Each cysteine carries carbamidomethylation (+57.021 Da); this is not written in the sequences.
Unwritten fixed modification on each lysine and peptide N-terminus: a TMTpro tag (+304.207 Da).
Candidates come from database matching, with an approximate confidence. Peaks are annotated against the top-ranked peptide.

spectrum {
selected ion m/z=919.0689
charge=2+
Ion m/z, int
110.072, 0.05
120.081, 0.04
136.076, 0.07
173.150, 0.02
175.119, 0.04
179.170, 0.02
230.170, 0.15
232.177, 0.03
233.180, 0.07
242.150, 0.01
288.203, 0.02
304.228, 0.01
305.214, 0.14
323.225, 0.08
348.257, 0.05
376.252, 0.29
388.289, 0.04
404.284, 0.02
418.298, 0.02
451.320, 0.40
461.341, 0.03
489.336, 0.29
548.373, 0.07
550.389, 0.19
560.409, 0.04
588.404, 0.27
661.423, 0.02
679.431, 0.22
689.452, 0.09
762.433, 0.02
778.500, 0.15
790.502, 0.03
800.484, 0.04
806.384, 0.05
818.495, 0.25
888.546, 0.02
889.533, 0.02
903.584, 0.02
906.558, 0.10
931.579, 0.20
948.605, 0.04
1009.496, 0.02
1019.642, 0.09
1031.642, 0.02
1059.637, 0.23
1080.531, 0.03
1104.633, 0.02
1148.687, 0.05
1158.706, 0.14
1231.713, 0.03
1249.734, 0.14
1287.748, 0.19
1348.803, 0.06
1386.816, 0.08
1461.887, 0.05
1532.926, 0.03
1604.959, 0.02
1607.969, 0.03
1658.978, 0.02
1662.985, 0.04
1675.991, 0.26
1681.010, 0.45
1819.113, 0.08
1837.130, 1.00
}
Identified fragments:
451.320 y1+ +K
550.389 y2+ +V
679.431 y3+ +E
778.500 y4+ +V
906.558 y5+ +Q
1019.642 y6+ +L
1148.687 y7+ +E
1249.734 y8+ +T
1348.803 y9+ +V
1461.887 y10+ +L
376.252 b1+ +A
489.336 b2+ +L
588.404 b3+ +V
689.452 b4+ +T
818.495 b5+ +E
931.579 b6+ +L
1059.637 b7+ +Q
1158.706 b8+ +V
1287.748 b9+ +E
1386.816 b10+ +V
661.423 y3-H2O+
888.546 y5-H2O+
889.533 y5-NH3+
1231.713 y8-H2O+
800.484 b5-H2O+
348.257 a1+
461.341 a2+
560.409 a3+
790.502 a5+
903.584 a6+
1031.642 a7+
1837.130 parent+
242.150 int LQ
305.214 cleaved tag
Assignment: ALVTELQVEVK
Match confidence: 99%
Calculated monoisotopic mass: 1836.1217 Da
Explained intensity: 73%
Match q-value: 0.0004
Protein: Protein AHNAK2 isoform X1 (AHNAK2, A0A9F5IB33)
Species: Python bivittatus

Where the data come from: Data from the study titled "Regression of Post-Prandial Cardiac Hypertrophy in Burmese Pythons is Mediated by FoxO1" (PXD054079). Source species: Python bivittatus. Sample details: material: heart ventricle tissue; mixed: pooled feeding timepoints (TMT multiplex). Protein digestion was performed with trypsin. Spectrometer: Q Exactive HF-X. Charge deconvolution was applied to those fragments whose charge was readable.